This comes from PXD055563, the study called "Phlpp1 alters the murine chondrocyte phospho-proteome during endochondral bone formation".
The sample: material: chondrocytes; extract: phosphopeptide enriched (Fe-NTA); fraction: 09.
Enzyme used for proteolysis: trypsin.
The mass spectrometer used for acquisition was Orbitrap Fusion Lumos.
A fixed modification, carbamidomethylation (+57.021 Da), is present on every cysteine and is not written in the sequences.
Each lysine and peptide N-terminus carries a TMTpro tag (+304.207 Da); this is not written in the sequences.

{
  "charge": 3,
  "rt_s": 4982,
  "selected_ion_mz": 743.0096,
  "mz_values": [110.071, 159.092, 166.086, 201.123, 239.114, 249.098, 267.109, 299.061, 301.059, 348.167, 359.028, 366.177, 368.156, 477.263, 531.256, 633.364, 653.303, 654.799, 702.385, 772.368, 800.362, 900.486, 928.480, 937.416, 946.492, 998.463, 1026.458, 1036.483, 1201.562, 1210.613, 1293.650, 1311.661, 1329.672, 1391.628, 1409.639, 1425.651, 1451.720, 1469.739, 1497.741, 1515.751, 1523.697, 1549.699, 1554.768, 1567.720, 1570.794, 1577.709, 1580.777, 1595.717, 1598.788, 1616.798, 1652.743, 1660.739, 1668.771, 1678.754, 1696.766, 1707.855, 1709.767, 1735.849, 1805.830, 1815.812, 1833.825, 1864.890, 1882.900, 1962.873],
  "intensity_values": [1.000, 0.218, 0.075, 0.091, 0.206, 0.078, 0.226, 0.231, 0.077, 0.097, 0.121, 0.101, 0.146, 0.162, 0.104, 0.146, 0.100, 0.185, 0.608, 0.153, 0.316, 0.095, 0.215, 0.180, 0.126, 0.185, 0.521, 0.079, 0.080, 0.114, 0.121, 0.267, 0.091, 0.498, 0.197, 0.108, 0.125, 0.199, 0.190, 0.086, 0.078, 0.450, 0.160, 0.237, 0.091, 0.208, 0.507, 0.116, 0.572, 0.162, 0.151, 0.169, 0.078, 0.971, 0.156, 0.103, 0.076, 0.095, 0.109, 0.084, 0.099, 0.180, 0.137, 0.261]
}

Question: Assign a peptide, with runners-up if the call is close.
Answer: GDRS[Phospho]PEPGQTWTHEVF, 99%

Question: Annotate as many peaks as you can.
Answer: 110.07 [H immonium] | 1678.75 [b12-H2O+] | 702.39 [b4-H3PO4+] | 1598.79 [b12-H3PO4+] | 1026.46 [b6+] | 1391.63 [b10-H2O+] | 800.36 [b4+] | 1311.66 [b10-H3PO4+] | 1962.87 [b14+] | 1567.72 [a11+] | 267.11 [internal-HE] | 159.09 [W immonium] | 928.48 [b6-H3PO4+] | 1577.71 [b11-H2O+] | 239.11 [internal-TH] | 1409.64 [b10+] | 1497.74 [b11-H3PO4+] | 654.80 [b9++] | 998.46 [a6+] | 1864.89 [b14-H3PO4+] | 477.26 [b2+] | 1696.77 [b12+] | 772.37 [a4+] | 633.36 [b3+] | 368.16 [internal-THE] | 1595.72 [b11+] | 1210.61 [b9-H3PO4+] | 1805.83 [a13+] | 531.26 [y4+] | 366.18 [internal-HEV] | 1833.83 [b13+] | 348.17 [internal-HEV-H2O] | 1735.85 [b13-H3PO4+] | 1815.81 [b13-H2O+] | 1201.56 [y10+] | 249.10 [internal-HE-H2O] | 1668.77 [a12+] | 166.09 [y1+]

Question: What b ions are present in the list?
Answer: b2, b3, b4, b6, b9, b10, b11, b12, b13 and b14.

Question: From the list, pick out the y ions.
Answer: y1, y4 and y10.

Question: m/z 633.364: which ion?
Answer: The ion observed at m/z 633.364 is b3+. It represents the first 3 residues (GDR), charge 1+.